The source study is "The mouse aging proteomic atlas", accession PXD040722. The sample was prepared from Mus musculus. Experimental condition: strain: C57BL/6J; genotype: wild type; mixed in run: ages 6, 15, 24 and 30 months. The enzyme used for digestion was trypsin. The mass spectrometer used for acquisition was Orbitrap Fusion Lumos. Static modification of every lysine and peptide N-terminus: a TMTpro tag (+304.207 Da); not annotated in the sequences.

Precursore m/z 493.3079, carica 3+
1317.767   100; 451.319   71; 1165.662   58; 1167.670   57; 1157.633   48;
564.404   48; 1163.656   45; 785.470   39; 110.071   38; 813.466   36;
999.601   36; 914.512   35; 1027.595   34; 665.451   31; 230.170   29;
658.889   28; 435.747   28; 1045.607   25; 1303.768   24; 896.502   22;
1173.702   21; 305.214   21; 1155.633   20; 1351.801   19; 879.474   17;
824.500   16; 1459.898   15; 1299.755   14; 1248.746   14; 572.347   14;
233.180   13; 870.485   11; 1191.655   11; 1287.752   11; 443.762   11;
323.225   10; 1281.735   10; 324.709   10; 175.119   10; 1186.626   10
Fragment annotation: 110.071 imm. H, 305.214 intact tag, 451.319 y1, 564.404 y2, 572.347 b3-NH3, 665.451 y3, 785.470 a5, 813.466 b5, 896.502 b6-H2O, 914.512 b6, 999.601 a7, 1027.595 b7
Candidate peptides:
1. RGASHTLK (confidence 0.90)
Chemical formula: C52[13C]14H114N16[15N]4O17
Monoisotopic mass: 1476.9022 Da
Bond coverage: 3 of 7
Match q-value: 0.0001